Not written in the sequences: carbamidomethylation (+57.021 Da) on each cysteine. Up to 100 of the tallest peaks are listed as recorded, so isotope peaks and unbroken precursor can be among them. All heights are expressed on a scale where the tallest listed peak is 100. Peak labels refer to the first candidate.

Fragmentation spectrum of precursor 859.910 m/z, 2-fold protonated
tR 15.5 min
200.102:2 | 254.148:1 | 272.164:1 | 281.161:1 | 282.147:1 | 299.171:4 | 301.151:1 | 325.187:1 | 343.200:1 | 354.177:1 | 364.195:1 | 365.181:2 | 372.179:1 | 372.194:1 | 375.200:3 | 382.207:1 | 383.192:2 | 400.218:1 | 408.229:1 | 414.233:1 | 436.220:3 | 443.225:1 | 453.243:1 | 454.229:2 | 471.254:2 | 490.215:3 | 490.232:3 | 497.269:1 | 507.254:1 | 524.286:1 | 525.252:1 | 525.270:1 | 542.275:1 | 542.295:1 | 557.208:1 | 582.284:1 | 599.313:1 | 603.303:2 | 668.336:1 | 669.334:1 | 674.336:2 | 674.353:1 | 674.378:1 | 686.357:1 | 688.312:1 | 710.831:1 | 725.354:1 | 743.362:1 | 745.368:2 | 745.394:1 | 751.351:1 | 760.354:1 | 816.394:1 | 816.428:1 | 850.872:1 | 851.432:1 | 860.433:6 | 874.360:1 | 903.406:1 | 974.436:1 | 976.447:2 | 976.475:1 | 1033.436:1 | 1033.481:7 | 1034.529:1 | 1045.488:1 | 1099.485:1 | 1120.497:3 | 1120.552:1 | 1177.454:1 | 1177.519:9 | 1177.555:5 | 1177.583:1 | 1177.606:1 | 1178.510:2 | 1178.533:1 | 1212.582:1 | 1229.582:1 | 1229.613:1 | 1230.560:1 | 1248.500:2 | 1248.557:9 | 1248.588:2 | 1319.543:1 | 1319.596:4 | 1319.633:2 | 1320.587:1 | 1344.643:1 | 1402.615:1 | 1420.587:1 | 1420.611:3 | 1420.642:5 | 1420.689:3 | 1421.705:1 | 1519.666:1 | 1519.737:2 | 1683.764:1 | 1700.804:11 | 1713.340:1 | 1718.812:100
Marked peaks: 200.102 (b2), 254.148 (internal-AVT-H2O), 272.164 (internal-AVT), 281.161 (b3-H2O), 282.147 (b3-NH3), 299.171 (b3), 301.151 (internal-TAAG), 343.200 (internal-AVTA), 375.200 (y3), 382.207 (b4-H2O), 383.192 (b4-NH3), 400.218 (b4), 453.243 (b5-H2O), 454.229 (b5-NH3), 471.254 (b5), 490.232 (y4), 524.286 (b6-H2O), 525.270 (b6-NH3), 542.295 (b6), 582.284 (b7-NH3), 599.313 (b7), 603.303 (y5), 668.336 (b8-H2O), 669.334 (b8-NH3), 674.353 (y6), 686.357 (b8), 710.831 (y15++), 725.354 (b9-H2O), 743.362 (b9), 745.394 (y7), 751.351 (y16-H2O++), 760.354 (y16++), 816.428 (y8), 903.406 (b10), 974.436 (b11), 976.447 (y9), 1033.481 (y10), 1045.488 (b12), 1099.485 (b13-NH3), 1120.497 (y11), 1177.519 (y12), 1212.582 (b14-NH3), 1229.582 (b14), 1230.560 (y13-H2O), 1248.557 (y13), 1319.596 (y14), 1320.587 (y14 iso1), 1344.643 (b15), 1402.615 (y15-H2O), 1420.642 (y15), 1519.737 (y16), 1718.812 (p)
Peptide: QAVTAAGSGCAAAIDAER
Certainty: confident
Monoisotopic mass: 1717.8053 Da
Bonds covered: 14 of 17
Observed mass: 1717.805 Da
Stretches of unproven order: Q1-A2, A16-R18

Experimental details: Conditions of this sample: organism: Mycobacterium bovis BCG; medium: Sauton medium; extract: SDS-PAGE gel band, in-gel trypsin digest. Digestion was done with trypsin. Spectra from TripleTOF 5600.